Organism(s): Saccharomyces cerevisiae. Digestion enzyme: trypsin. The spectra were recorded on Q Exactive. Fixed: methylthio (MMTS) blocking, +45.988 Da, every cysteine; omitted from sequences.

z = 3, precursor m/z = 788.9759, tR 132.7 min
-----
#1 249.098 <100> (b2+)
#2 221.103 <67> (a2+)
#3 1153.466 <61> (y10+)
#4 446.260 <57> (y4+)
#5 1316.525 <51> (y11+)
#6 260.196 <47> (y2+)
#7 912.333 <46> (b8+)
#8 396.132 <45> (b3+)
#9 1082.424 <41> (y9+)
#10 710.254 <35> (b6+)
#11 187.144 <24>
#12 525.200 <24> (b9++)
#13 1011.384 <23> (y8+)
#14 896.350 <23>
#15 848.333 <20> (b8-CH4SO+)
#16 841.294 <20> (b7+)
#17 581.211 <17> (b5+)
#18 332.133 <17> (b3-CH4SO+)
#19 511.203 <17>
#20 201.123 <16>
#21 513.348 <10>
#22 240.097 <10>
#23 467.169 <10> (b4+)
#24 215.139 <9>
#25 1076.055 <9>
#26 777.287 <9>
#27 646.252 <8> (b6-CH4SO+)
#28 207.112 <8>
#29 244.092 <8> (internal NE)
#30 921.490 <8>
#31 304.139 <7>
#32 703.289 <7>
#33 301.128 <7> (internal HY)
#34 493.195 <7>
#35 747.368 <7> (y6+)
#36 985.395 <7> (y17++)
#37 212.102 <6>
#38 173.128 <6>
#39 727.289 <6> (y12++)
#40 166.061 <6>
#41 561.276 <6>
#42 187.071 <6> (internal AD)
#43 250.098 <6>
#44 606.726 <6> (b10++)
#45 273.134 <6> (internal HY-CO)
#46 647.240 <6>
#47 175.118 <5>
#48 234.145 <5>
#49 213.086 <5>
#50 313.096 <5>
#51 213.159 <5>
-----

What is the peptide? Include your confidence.
[-17.0265]-QHM[+15.9949]ANEMAHYAADCWDGELK - 99%

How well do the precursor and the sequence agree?
The theoretical m/z is 788.9762, which gives an error of -0.4 ppm.

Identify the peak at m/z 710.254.
m/z 710.254 is labelled b6+, which refers to the first 6 residues (QHMANE), charge 1+.

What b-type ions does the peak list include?
b2, b3, b4, b5, b6, b7, b8, b9 and b10.

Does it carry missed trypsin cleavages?
No missed sites.